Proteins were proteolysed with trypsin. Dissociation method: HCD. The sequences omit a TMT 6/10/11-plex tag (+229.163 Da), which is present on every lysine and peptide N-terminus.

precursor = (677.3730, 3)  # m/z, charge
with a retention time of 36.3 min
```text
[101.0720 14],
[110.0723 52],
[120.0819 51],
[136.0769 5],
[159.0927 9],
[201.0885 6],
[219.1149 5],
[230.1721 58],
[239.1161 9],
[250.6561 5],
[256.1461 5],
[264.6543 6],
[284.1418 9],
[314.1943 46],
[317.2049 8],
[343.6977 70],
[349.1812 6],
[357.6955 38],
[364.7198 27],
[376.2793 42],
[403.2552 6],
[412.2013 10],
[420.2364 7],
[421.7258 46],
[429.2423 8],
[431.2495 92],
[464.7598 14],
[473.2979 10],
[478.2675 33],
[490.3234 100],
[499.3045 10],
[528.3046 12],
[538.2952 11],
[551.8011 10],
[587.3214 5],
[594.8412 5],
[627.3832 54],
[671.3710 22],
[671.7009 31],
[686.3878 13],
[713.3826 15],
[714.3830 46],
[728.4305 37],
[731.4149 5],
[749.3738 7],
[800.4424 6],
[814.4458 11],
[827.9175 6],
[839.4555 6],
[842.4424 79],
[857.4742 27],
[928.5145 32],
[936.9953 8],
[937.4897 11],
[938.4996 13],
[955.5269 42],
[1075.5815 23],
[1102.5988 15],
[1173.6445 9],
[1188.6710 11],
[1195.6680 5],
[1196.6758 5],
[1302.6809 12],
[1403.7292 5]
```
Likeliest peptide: SNPWQLFAETHNK
Posterior probability: 0.99
Molecular formula: C87[13C]8H142N22[15N]2O25
Mass error: +9.1 ppm
Bond coverage: 12 of 12
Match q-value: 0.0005
Ions assigned:
imm(Q): 101.0720
imm(H): 110.0723
imm(F): 120.0819
imm(W): 159.0927
internal-AE: 201.0885
internal-FA: 219.1149
intact tag: 230.1721
internal-TH: 239.1161
internal-PW-CO: 256.1461
internal-PW: 284.1418
y3^2: 314.1943
b1: 317.2049
y4^2: 364.7198
y1: 376.2793
a2: 403.2552
internal-PWQ: 412.2013
y5-H2O^2: 420.2364
y5^2: 429.2423
b2: 431.2495
y6^2: 464.7598
y2-NH3: 473.2979
y2: 490.3234
b3: 528.3046
y7^2: 538.2952
y8^2: 594.8412
y3: 627.3832
prec-H2O^3: 671.3710
prec-NH3^3: 671.7009
a4: 686.3878
b4: 714.3830
y4: 728.4305
y11^2: 800.4424
a5: 814.4458
b12^2: 827.9175
b5: 842.4424
y5: 857.4742
y6: 928.5145
b6-NH3: 938.4996
b6: 955.5269
y7: 1075.5815
b7: 1102.5988
b8: 1173.6445
y8: 1188.6710
b9: 1302.6809
b10: 1403.7292